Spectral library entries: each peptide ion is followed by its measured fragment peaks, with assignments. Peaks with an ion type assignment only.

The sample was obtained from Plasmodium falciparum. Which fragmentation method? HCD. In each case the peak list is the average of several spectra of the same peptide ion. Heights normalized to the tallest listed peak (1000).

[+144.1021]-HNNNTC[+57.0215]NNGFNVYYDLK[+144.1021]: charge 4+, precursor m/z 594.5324
110.072 : 47 "imm. H"
133.044 : 27 "imm. C(cam)"
136.076 : 1000 "imm. Y"
145.109 : 79 "cleaved tag"
186.125 : 52 "int(NV-CO)"
201.124 : 114 "int(DL-CO)"
214.120 : 34 "int(NV)"
229.094 : 51 "int(NN)"
229.120 : 54 "int(DL)"
251.104 : 32 "int(YD-CO)"
262.120 : 51 "int(FN)"
279.099 : 42 "int(YD)"
282.170 : 39 "b1"
291.216 : 558 "y1"
312.654 : 46 "b4++"
319.142 : 36 "int(NGF)"
354.173 : 44 "b5-H2O++"
363.177 : 55 "b5++"
396.213 : 35 "b2"
404.301 : 754 "y2"
442.163 : 30 "int(YYD)"
500.216 : 59 "b7++"
510.257 : 58 "b3"
519.331 : 323 "y3"
548.724 : 61 "b8-NH3++"
557.237 : 100 "b8++"
576.741 : 47 "b9-H2O++"
577.235 : 122 "b9-NH3++"
585.748 : 392 "b9++"
624.300 : 124 "b4"
682.393 : 360 "y4"
707.343 : 65 "b5-H2O"
707.792 : 74 "b11-NH3++"
716.305 : 101 "b11++"
725.350 : 72 "b5"
765.841 : 47 "b12++"
845.458 : 162 "y5"
885.381 : 48 "b6"
999.422 : 69 "b7"
1113.465 : 28 "b8"
1170.488 : 35 "b9"
Assignment confidence: 99%

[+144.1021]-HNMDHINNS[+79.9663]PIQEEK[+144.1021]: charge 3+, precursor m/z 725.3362
102.054 : 110 "imm. E"
110.070 : 1000 "imm. H"
145.108 : 396 "cleaved tag"
229.093 : 330 "int(NN)"
291.215 : 796 "y1"
390.172 : 543 "b5++"
396.211 : 117 "b2"
402.245 : 178 "y2-H2O"
420.257 : 428 "y2"
446.711 : 115 "b6++"
478.758 : 118 "y7-H3PO4++"
498.174 : 148 "int(NMDH)"
503.733 : 249 "b7++"
527.249 : 124 "b3"
549.302 : 293 "y3"
560.753 : 171 "b8++"
595.270 : 387 "b9-H3PO4++"
642.278 : 708 "b4"
659.343 : 207 "y4-H2O"
660.333 : 368 "y4-NH3"
677.360 : 476 "y4"
692.664 : 304 "precursor-H3PO4+++"
693.010 : 412 "precursor-H3PO4+++ iso1"
719.655 : 122 "precursor-NH3+++"
751.342 : 105 "a5"
779.340 : 517 "b5"
790.437 : 135 "y5"
887.498 : 492 "y6"
892.414 : 199 "b6"
956.506 : 147 "y7-H3PO4"
Assignment confidence: 99%

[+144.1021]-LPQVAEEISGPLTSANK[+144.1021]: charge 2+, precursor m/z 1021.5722
145.109 : 856 "cleaved tag"
198.125 : 132 "int(PQ-CO)"
226.120 : 1000 "int(PQ)"
230.199 : 373 "a1"
258.194 : 594 "b1"
291.216 : 786 "y1"
325.188 : 700 "int(PQV)"
396.226 : 295 "int(PQVA)"
405.260 : 532 "y2"
455.312 : 169 "a3"
476.297 : 366 "y3"
483.306 : 771 "b3"
525.269 : 215 "int(PQVAE)"
554.382 : 250 "a4"
563.329 : 536 "y4"
582.375 : 548 "b4"
653.414 : 286 "b5"
654.312 : 349 "int(PQVAEE)"
664.377 : 548 "y5"
782.455 : 242 "b6"
874.516 : 535 "y7"
911.504 : 341 "b7"
931.537 : 755 "y8"
1000.556 : 108 "y9-H2O"
1001.552 : 127 "y9-H2O iso1"
1018.568 : 952 "y9"
1024.582 : 139 "b8"
1131.655 : 327 "y10"
1260.696 : 231 "y11"
1389.746 : 131 "y12"
1460.776 : 318 "y13"
1559.848 : 118 "y14"
1784.958 : 123 "y16"
Assignment confidence: 99%

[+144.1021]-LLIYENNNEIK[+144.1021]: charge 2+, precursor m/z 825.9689
136.076 : 168 "imm. Y"
145.108 : 588 "cleaved tag"
226.083 : 31 "int(EN-H2O)"
227.176 : 41 "int(LI)"
229.093 : 51 "int(NN)"
230.198 : 167 "a1"
244.093 : 64 "int(EN)"
258.194 : 376 "b1"
291.216 : 1000 "y1"
343.284 : 49 "a2"
358.136 : 33 "int(ENN)"
371.279 : 495 "b2"
404.300 : 338 "y2"
456.368 : 104 "a3"
472.181 : 38 "int(ENNN)"
484.363 : 234 "b3"
515.333 : 74 "y3-H2O"
533.344 : 66 "y3"
647.377 : 55 "y4"
647.431 : 41 "b4"
761.433 : 49 "y5"
776.472 : 30 "b5"
875.476 : 80 "y6"
1150.552 : 36 "y8-NH3"
1167.578 : 90 "y8"
1280.663 : 38 "y9"
Assignment confidence: 99%

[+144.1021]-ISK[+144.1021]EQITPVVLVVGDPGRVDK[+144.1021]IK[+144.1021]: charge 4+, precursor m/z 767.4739
145.108 : 113 "cleaved tag"
169.134 : 61 "int(PV-CO)"
197.129 : 83 "int(PV)"
291.215 : 224 "y1"
296.197 : 85 "int(PVV)"
404.300 : 104 "y2"
437.767 : 207 "b5++"
494.308 : 201 "b6++"
535.826 : 173 "b7-H2O++"
544.833 : 280 "b7++"
593.364 : 65 "b8++"
600.888 : 1000 "y8++"
642.894 : 278 "b9++"
660.414 : 58 "y16+++"
676.499 : 70 "y3"
686.915 : 119 "y10++"
692.428 : 253 "b10++"
736.446 : 201 "y11++"
748.971 : 123 "b11++"
785.983 : 185 "y12++"
798.507 : 70 "b12++"
842.522 : 193 "y13++"
892.060 : 153 "y14++"
937.240 : 55 "y22+++"
941.595 : 55 "y15++"
987.615 : 53 "b6"
990.119 : 216 "y16++"
990.620 : 309 "y16++ iso1"
1070.646 : 62 "b7-H2O"
1088.655 : 59 "b7"
1200.767 : 71 "y8"
Assignment confidence: 99%

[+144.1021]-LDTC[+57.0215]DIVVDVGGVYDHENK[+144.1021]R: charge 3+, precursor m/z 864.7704
110.072 : 187 "imm. H"
136.076 : 303 "imm. Y"
145.108 : 251 "cleaved tag"
175.119 : 162 "y1"
187.109 : 58 "int(VD-CO)"
201.124 : 63 "int(DI-CO)"
215.104 : 66 "int(VD)"
217.083 : 53 "int(DT)"
229.119 : 63 "int(DI)"
230.199 : 58 "a1"
258.194 : 88 "b1"
276.066 : 69 "int(C[+57.0215]D)"
314.173 : 89 "int(VVD)"
373.222 : 222 "b2"
377.114 : 71 "int(DTC[+57.0215])"
389.151 : 59 "int(C[+57.0215]DI)"
414.236 : 586 "y5++"
456.260 : 84 "b3-H2O"
474.270 : 109 "b3"
492.142 : 63 "int(DTC[+57.0215]D)"
553.281 : 144 "y7++"
561.361 : 142 "y3"
631.324 : 69 "y9++"
634.303 : 61 "b4"
659.838 : 148 "y10++"
690.407 : 105 "y4"
709.373 : 327 "y11++"
749.329 : 1000 "b5"
766.885 : 73 "y12++"
816.422 : 107 "y13++"
827.465 : 497 "y5"
834.417 : 59 "a6"
859.104 : 58 "precursor-NH3+++"
862.413 : 619 "b6"
942.494 : 115 "y6"
961.482 : 314 "b7"
1060.546 : 100 "b8"
1105.555 : 183 "y7"
1175.577 : 147 "b9"
1261.646 : 82 "y9"
1318.668 : 260 "y10"
1417.740 : 79 "y11"
1532.762 : 85 "y12"
Assignment confidence: 99%